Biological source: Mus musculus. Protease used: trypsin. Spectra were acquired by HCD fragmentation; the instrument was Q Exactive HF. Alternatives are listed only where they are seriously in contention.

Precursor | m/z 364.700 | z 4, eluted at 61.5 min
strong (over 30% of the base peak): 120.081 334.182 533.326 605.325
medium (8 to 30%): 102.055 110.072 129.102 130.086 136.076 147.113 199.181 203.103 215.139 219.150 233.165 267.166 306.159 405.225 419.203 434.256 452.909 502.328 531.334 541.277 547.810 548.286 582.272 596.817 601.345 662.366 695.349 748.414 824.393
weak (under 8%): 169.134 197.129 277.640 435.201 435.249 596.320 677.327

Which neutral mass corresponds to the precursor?
The m/z less the proton mass (1.00728), all multiplied by 4, is 1454.771 Da.

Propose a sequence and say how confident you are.
VFDRYLEVMRK (0.99)

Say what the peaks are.
immonium E (102.055), immonium F (120.081), y1-H2O (129.102), y1-NH3 (130.086), immonium Y (136.076), y1 (147.113), a2 (219.150), y4^2+ (267.166), internal FDR (419.203), y3 (434.256), internal DRY (435.201), y10^3+ (452.909), y4 (533.326), y8^2+ (547.810), internal DRYL (548.286), internal FDRY (582.272), y9-H2O^2+ (596.320), y9-NH3^2+ (596.817), y9^2+ (605.325), y5 (662.366)

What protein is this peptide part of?
Serine/threonine-protein phosphatase 2A activator (Ptpa, P58389), residues 184 to 194.

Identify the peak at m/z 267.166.
What appears at m/z 267.166 is y4^2+, namely the last 4 residues (VMRK), charge 2+.

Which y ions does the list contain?
y1, y3, y4, y5, y8, y9 and y10.